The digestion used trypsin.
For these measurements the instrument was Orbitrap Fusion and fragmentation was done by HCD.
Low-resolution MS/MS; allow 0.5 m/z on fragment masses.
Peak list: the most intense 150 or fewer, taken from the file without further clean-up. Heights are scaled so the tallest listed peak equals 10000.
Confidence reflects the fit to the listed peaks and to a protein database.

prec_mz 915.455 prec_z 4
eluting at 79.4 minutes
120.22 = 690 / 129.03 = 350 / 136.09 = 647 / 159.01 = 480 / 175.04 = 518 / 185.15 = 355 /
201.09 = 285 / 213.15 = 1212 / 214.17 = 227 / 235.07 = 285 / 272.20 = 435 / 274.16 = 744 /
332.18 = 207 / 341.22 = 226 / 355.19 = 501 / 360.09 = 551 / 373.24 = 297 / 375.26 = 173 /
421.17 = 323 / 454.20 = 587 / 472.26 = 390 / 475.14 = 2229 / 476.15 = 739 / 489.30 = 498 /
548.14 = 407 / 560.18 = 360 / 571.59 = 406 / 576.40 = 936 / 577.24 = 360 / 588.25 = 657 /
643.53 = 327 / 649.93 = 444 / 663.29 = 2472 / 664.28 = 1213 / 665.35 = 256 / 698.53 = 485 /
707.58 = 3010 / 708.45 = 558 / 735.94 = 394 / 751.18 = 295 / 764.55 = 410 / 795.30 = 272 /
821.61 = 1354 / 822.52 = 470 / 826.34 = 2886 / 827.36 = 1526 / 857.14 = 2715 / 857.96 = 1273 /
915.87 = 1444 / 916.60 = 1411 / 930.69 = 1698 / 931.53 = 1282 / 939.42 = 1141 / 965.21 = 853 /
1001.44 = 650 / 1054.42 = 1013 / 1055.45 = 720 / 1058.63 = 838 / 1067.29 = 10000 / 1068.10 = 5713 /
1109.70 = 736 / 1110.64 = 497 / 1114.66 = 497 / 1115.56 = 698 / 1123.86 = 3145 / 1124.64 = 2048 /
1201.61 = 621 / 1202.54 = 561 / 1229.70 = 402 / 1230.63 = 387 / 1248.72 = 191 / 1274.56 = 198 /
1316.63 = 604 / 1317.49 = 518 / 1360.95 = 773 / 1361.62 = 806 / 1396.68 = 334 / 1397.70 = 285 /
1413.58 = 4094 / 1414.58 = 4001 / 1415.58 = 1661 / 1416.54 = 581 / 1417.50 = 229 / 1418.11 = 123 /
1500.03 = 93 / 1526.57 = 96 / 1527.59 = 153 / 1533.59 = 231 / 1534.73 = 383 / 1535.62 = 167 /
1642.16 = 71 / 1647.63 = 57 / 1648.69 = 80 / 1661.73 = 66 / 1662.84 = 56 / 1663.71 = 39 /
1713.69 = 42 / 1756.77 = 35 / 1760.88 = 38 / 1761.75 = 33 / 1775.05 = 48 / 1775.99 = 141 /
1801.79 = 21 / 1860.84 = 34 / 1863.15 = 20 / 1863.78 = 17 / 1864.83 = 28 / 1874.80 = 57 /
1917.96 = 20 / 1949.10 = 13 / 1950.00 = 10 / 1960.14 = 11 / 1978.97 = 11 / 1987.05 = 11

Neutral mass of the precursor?
It is 3657.791 Da, since (m/z − 1.00728) × 4 gives that value.

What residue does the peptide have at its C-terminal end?
Arginine [R].

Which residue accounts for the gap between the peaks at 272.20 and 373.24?
The interval measures 101.04 and matches threonine (T), residue mass 101.05.

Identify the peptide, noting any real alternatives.
1. TGITVKGTQDARELGNAFSADIPDFDLYSSNTVR 0.99

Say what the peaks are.
immonium Y (136.09), b2 (159.01), y1 (175.04), b3 (272.20), y2 (274.16), y6^2 (332.18), b4-H2O (355.19), b4 (373.24), b5-H2O (454.20), b5 (472.26), y4 (489.30), y5 (576.40), y5 13C (577.24), y6 (663.29), y6 13C (664.28), y12^2 (707.58), b14^2 (735.94), b15^2 (764.55), b16^2 or y14^2 (821.61), y7 (826.34), y7 13C (827.36), b17^2 or y15^2 (857.14), b18^2 (930.69), y8 (939.42), b10 (1001.44), y9 (1054.42), b21^2 (1067.29), b22-H2O^2 (1114.66), b22^2 (1123.86), y10 (1201.61), y10 13C (1202.54), b24^2 (1229.70), y11 (1316.63), y11 13C (1317.49), y12-NH3 (1396.68), y12-NH3 13C (1397.70), y12 (1413.58), y12 13C (1414.58)

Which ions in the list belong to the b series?
b2, b3, b4, b5, b10, b14, b15, b18, b21, b22 and b24.

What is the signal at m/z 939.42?
mz=939.42; ion=y8; description=the last 8 residues (LYSSNTVR), charge 1+